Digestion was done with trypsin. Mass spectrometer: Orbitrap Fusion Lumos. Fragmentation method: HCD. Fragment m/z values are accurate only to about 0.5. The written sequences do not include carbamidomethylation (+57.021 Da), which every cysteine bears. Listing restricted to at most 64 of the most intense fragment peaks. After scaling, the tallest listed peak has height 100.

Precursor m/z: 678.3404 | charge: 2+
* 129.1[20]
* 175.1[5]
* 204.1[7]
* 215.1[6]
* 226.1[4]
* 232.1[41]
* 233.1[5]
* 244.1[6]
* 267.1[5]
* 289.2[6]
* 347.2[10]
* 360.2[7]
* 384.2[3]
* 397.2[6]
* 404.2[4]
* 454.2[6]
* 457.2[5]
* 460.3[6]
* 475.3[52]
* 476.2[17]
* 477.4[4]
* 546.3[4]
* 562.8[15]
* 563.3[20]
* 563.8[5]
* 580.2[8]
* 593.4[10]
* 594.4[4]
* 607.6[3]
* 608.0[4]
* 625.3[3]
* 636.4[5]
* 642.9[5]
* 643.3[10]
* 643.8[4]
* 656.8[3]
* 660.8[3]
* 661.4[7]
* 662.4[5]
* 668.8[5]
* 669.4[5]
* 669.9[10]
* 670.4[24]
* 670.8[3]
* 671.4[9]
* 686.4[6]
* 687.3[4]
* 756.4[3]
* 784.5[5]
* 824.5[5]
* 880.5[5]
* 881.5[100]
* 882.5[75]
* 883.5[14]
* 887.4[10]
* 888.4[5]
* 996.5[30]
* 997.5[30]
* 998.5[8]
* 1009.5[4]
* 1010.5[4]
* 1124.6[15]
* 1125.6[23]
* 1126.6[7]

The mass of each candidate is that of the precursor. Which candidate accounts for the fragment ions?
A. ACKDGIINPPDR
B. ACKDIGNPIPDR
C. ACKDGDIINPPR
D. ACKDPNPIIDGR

D fits best. Matches among the b and y ions: 10 for A, 10 for B, 10 for C and 15 for D.

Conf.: 0.99
Matched peaks:
m/z 175.1: y1
m/z 204.1: a2
m/z 232.1: b2 or y2
m/z 347.2: y3
m/z 360.2: b3
m/z 457.2: b4-H2O
m/z 460.3: y4
m/z 475.3: b4
m/z 476.2: b4 13C
m/z 562.8: y10++ or b10++
m/z 643.3: y11++
m/z 670.4: y6
m/z 686.4: b6
m/z 784.5: y7
m/z 881.5: y8
m/z 996.5: y9
m/z 1009.5: b9
m/z 1124.6: b10 or y10